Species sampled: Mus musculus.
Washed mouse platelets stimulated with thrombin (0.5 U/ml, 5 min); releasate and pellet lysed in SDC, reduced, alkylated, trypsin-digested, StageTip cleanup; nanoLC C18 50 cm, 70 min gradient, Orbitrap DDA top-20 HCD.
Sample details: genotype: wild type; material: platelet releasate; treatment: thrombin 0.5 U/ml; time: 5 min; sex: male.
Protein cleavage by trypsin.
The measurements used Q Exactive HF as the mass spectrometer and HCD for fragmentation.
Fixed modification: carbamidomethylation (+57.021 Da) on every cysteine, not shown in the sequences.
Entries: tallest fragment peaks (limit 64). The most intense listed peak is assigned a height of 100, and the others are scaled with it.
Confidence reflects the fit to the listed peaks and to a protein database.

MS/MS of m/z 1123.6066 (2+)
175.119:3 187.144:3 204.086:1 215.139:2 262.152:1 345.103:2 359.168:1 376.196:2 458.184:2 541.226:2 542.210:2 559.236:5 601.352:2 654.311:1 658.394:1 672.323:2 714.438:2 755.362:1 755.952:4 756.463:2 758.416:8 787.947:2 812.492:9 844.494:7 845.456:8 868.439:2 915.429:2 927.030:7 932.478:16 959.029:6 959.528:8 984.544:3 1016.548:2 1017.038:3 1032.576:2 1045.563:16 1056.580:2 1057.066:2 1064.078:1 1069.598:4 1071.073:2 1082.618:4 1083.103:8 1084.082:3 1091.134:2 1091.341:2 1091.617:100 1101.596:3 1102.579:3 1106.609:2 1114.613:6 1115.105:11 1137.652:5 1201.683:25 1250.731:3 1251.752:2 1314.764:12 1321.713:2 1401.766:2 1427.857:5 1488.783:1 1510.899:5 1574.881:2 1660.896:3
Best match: none found